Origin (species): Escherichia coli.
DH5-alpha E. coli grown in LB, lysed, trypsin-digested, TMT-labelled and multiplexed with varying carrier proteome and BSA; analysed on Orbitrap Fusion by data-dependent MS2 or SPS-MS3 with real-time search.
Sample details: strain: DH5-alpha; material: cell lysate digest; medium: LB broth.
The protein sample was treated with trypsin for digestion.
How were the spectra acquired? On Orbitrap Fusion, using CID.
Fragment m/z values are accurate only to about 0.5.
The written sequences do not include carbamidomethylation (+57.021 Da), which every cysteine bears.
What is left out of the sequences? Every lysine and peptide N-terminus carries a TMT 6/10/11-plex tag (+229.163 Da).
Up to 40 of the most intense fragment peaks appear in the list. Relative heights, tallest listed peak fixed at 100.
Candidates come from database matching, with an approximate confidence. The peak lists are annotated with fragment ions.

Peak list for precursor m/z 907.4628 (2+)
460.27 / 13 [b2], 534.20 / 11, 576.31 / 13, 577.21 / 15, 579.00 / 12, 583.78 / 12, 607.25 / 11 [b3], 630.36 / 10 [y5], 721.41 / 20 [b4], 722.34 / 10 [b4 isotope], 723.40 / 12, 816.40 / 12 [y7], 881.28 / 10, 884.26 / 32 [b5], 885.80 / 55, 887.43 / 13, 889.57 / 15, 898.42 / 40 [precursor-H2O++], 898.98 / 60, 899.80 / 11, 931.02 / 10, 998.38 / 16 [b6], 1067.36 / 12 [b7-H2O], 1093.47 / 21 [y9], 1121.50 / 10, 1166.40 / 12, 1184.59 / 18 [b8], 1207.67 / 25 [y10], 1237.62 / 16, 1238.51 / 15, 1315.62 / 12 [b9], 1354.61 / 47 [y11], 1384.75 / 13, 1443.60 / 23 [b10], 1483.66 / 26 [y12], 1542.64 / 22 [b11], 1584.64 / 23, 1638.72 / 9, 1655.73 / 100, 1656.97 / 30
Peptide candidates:
#1 TEFNYNSVMQVPR: 99%
Mods: only the fixed ones
Intensity explained: 44%
Backbone bonds with an ion: 10 of 12
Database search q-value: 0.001
Protein match: Large ribosomal subunit protein uL5 (rplE, P62401)
Specificity: one end was not made by the enzyme
Stretches of unproven order: S7-V8, P12-R13